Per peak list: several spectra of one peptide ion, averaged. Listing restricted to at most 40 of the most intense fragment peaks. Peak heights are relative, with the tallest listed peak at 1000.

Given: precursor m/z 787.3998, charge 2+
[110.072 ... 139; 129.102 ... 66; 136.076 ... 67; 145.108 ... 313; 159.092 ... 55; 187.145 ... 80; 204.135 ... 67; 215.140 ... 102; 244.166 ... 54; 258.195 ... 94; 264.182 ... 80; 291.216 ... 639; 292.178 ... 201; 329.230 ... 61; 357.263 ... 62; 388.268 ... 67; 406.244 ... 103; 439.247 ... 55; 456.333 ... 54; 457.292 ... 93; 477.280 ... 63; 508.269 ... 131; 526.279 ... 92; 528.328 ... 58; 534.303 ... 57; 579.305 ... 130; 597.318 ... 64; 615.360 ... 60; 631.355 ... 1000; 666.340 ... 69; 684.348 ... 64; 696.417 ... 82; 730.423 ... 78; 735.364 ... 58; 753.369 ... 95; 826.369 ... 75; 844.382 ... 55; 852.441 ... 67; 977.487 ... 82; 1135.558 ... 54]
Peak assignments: 631.355 y5, 291.216 y1, 145.108 intact tag, 292.178 b1, 508.269 b3-18, 579.305 b4-18, 406.244 y2, 526.279 b3, 977.487 y8, 264.182 a1, 730.423 y6, 826.369 b6-18, 666.340 b5-18, 597.318 b4, 684.348 b5, 477.280 y3, 534.303 y4, 439.247 b2, 844.382 b6, 1135.558 y10
First choice: [iTRAQ4plex]-FFSASC[Carbamidomethyl]VPGADK[iTRAQ4plex]
Certainty: 99%
Chemical formula: C65[13C]6H108N16[15N]2O20S
Share of listed intensity explained: 70%
Cleavages seen: 11 of 11

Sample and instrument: The sample was taken from Plasmodium falciparum. For these spectra the fragmentation method was HCD.